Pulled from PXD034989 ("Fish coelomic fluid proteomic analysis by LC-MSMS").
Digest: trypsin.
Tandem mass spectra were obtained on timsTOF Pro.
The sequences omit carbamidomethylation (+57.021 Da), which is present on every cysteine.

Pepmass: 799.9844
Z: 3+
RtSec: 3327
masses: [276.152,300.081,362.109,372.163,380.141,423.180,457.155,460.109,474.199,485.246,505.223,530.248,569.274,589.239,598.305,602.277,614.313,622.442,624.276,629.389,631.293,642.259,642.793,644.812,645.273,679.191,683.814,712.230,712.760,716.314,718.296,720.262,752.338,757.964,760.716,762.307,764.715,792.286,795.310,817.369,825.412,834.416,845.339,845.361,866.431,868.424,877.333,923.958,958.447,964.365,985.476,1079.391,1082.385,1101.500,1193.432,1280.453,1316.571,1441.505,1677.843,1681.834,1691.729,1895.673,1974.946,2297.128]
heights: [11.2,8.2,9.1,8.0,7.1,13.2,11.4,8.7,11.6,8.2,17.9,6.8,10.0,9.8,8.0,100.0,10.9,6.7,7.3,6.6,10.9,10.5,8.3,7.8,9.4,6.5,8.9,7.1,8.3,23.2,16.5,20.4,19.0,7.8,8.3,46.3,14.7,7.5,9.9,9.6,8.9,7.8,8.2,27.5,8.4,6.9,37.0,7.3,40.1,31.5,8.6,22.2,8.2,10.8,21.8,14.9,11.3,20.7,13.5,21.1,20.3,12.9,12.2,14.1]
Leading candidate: WGAGICAELCSNDSDCPNDEK
Reliability: 99%
Competing matches: n/a
Modifications: only the fixed ones; Chemical formula: C95H144N28O39S3; Matched intensity: 49%; Bonds covered: 15 of 20; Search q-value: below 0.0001; Precursor neutral mass: 2396.931 Da; Stretches of unproven order: W1-G4, N18-D19, E20-K21
Fragment assignments: 276.152 [y2] | 362.109 [int(CSN)] | 372.163 [b4] | 474.199 [int(ICAE)] | 485.246 [b5] | 505.223 [y4] | 602.277 [y5] | 645.273 [b6] | 712.230 [y12-NH3^2+] | 716.314 [b7] | 762.307 [y6] | 845.361 [b8] | 877.333 [y7] | 958.447 [b9] | 964.365 [y8] | 1079.391 [y9] | 1193.432 [y10] | 1280.453 [y11] | 1895.673 [y16-H2O]